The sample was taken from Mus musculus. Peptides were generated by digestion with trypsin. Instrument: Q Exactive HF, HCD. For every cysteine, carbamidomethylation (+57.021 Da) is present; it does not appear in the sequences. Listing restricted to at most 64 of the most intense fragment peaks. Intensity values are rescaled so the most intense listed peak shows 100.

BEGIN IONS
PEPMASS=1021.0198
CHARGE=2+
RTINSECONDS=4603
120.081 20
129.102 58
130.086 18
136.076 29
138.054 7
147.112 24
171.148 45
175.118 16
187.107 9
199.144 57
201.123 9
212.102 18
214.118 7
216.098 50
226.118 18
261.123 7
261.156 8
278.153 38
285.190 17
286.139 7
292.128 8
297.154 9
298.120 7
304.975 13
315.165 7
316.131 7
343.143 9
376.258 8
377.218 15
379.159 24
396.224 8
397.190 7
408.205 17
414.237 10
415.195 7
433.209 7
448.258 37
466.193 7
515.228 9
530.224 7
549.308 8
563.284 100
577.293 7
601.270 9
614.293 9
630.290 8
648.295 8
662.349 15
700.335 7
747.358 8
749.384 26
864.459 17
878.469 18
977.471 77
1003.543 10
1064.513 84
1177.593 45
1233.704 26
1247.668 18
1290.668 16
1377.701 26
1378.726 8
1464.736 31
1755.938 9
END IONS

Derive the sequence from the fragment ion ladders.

For the precursor at m/z 1021.0198 in charge state 2+, the neutral mass is 2040.025 Da.

y series, C-terminal residue first, counted from water plus a proton (19.018):
y1 147.112: +128.094 = K
y2 278.153: +131.041 = M
y3 377.218: +99.065 = V
y4 448.258: +71.040 = A
y5 563.284: +115.026 = possibly D
y6 662.349: +99.065 = V
y7 749.384: +87.035 = S
y9 977.471: +228.087 = a gap consistent with M + P, or N + N
y10 1064.513: +87.042 = S
y11 1177.593: +113.080 = L/I
y12 1290.668: +113.075 = L/I
y13 1377.701: +87.033 = S
y14 1464.736: +87.035 = S
The gap from the last y ion to the whole peptide (MH+) is 576.30, which corresponds to unidentified residues

Reading the b ions from the N-terminus, with a proton (1.007) as the start:
b2 199.144: +198.137 = possibly V + V
b4 414.237: +215.093 = a gap consistent with N + T, or Q + S
b5 577.293: +163.056 = Y
b 864.459: +287.166 = unidentified residues

Partial sequence: (198.137 Da)(215.093 Da)YSSLLS(228.087 Da)SV(115.026 Da)AVMK. I and L are not distinguished.

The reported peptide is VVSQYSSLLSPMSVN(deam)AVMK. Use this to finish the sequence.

198.137 Da is VV, whose residues add up to 198.137.
215.093 Da is SQ, whose residues add up to 215.091.
228.087 Da is PM, whose residues add up to 228.093.
115.026 Da is N(deam), whose residues add up to 115.027.
Peptide mass: 2040.027 Da (calculated).

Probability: 0.99
Assigned peaks: y5 563.284; y10 1064.513; y9 977.471; y1-18 129.102; b2 199.144; internal SQ 216.098; y11 1177.593; a2 171.148; y2 278.153; y4 448.258; y14 1464.736; imm. Y 136.076; y7 749.384; y13 1377.701; internal SQY 379.159; y1 147.112; y1-17 130.086; b8 864.459; y12 1290.668; y6 662.349; y3 377.218; b4 414.237; internal VS 187.107; internal SL 201.123; internal VSQ-18 297.154; internal QY 292.128; b4-18 396.224; internal PMSVN(deam) 530.224; internal VN(deam)A 286.139; internal SQYS 466.193; y2-17 261.123; internal SPM-18 298.120; b5 577.293; internal VSQ 315.165; internal SPM 316.131